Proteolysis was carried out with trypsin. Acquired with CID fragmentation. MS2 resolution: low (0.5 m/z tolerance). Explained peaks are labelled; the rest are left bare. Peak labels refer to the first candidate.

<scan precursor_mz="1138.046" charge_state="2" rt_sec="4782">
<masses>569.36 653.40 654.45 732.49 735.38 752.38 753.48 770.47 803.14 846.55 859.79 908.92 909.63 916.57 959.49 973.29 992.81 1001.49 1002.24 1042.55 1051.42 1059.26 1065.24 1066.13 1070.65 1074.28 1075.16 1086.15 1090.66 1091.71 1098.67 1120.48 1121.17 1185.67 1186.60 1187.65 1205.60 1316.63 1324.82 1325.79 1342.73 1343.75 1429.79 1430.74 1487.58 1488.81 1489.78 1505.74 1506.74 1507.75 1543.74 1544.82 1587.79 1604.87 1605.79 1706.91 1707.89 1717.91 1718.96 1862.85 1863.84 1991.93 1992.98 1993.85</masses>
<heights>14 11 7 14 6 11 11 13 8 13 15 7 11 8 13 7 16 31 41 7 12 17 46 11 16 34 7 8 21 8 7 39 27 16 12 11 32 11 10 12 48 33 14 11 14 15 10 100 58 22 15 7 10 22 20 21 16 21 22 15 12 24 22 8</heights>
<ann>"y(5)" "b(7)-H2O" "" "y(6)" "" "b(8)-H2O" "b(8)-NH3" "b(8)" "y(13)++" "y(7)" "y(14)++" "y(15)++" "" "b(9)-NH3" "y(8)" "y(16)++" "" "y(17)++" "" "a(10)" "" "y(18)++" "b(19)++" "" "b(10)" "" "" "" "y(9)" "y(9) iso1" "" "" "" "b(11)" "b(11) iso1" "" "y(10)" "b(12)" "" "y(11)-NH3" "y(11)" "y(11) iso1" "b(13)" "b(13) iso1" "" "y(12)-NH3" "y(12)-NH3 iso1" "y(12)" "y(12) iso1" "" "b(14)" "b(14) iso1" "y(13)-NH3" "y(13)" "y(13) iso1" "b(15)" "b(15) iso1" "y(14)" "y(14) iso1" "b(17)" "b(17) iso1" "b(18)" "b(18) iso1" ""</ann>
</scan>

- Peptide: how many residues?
  Length: 20 residues.

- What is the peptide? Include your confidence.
  GTDGQVLVYHDMLNYGVEHK (99%)